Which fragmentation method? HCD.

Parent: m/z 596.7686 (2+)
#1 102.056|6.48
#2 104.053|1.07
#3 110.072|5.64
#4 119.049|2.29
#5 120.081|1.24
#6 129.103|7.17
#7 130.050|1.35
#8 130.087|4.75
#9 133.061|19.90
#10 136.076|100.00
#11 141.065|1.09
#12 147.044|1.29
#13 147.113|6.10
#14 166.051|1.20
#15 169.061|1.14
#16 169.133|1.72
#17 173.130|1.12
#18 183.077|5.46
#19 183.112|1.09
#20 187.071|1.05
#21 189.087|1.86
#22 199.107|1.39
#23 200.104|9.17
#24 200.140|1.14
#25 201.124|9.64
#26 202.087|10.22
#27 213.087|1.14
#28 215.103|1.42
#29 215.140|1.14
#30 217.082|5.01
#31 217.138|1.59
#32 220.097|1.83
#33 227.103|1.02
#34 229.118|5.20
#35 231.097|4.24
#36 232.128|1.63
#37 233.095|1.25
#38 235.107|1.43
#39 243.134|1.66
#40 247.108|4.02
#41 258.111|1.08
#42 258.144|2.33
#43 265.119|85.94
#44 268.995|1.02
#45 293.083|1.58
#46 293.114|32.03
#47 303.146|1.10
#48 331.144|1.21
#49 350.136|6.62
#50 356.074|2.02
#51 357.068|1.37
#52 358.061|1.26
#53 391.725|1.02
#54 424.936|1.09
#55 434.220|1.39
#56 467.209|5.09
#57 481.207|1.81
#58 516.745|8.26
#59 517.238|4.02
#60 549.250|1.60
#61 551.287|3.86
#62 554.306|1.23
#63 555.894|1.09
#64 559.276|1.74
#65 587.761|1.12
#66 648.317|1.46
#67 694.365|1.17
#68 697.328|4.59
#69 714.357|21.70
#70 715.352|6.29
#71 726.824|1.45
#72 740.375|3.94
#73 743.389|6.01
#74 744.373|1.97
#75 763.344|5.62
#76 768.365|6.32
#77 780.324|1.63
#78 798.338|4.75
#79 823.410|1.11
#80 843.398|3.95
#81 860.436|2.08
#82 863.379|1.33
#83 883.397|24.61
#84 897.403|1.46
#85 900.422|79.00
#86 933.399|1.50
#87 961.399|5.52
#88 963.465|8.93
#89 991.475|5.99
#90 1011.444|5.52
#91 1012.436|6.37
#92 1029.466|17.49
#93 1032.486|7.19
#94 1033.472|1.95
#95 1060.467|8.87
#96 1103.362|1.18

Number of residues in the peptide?
Peptide length = 9 residues.

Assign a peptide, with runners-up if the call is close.
YEGEYRYVN
Confidence: firm

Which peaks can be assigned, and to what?
102.056: immonium E, 133.061: y1, 136.076: immonium Y, 169.061: internal EG-H2O, 187.071: internal EG, 215.103: y2-NH3, 232.128: y2, 265.119: a2, 293.114: b2, 350.136: b3, 481.207: b7²⁺, 551.287: y4, 587.761: precursor-H2O²⁺, 697.328: y5-NH3, 714.357: y5, 780.324: b6-H2O, 798.338: b6, 843.398: y6, 883.397: y7-NH3, 900.422: y7, 961.399: b7, 1011.444: y8-H2O, 1012.436: y8-NH3, 1029.466: y8, 1032.486: a8, 1060.467: b8

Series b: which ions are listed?
b2, b3, b6, b7 and b8.

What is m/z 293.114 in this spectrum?
Identity of m/z 293.114: b2 - the first 2 residues (YE), charge 1+.

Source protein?
ATP-binding cassette sub-family D member 3 (ABCD3, P28288), residues 261 to 269.

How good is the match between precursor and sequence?
The mass error is +2.5 ppm, as the calculated m/z is 596.7671.